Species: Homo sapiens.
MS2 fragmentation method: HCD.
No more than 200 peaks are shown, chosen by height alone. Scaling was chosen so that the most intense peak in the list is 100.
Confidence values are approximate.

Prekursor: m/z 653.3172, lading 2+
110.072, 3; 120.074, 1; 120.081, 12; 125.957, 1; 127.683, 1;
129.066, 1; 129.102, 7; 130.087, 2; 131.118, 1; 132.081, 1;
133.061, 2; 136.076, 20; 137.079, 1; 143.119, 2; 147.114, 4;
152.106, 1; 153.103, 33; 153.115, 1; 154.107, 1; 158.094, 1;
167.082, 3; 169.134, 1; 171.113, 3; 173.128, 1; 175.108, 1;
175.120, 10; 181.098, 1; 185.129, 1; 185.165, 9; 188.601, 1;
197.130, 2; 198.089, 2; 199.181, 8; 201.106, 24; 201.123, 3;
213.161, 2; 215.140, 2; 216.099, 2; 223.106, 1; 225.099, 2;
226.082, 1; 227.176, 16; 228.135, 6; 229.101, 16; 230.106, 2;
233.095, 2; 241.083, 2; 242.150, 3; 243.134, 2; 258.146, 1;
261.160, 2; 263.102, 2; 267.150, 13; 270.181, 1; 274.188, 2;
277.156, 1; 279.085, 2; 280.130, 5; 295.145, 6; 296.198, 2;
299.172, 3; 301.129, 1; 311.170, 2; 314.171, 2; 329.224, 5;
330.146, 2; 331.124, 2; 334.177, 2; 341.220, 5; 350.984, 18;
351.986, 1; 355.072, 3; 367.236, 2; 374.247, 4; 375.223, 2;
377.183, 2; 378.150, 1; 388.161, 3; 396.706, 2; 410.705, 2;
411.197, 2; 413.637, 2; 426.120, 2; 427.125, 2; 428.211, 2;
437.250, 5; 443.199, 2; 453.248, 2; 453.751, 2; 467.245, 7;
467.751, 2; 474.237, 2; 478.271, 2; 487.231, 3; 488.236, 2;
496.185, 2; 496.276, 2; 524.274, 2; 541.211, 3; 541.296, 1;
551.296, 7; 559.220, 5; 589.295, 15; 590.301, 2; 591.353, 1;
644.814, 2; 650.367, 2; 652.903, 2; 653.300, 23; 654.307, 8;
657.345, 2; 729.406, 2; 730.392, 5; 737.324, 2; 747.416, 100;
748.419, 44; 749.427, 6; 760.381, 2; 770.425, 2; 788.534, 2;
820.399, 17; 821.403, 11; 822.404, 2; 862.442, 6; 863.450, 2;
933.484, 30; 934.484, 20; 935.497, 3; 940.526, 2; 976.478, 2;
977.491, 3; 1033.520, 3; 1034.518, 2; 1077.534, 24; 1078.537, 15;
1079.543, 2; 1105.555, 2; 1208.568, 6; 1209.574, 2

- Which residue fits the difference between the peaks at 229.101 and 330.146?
  The residue matching the gap of 101.045 is threonine (T), residue mass 101.048.

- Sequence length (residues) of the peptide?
  Its length is 11 residues.

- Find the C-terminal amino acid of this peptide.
  R = arginine.

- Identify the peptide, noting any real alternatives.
  PMTNDPVNYVR (99%)

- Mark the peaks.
  imm(Y)	136.076
imm(Y) isotope	137.079
y1-NH3	158.094
int(PV-CO)	169.134
y1	175.120
int(PV)	197.130
int(TN-H2O)	198.089
a2	201.106
int(TN)	216.099
b2	229.101
b2 isotope	230.106
int(MT)	233.095
y2	274.188
int(PVN)	311.170
b3	330.146
int(TND)	331.124
int(VNY)	377.183
y3	437.250
int(PVNY)	474.237
b5-H2O	541.211
y4	551.296
b5	559.220
parent-NH3++	644.814
y5	650.367
y6-NH3	730.392
b7-H2O	737.324
y6	747.416
y6 isotope	748.419
y6 2nd isotope	749.427
y7	862.442
y7 isotope	863.450
y8	976.478
y9	1077.534
y9 isotope	1078.537
y9 2nd isotope	1079.543
y10	1208.568
y10 isotope	1209.574

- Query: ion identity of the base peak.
  The peak at m/z 747.416 is the ion y6, which here means the last 6 residues (PVNYVR), charge 1+.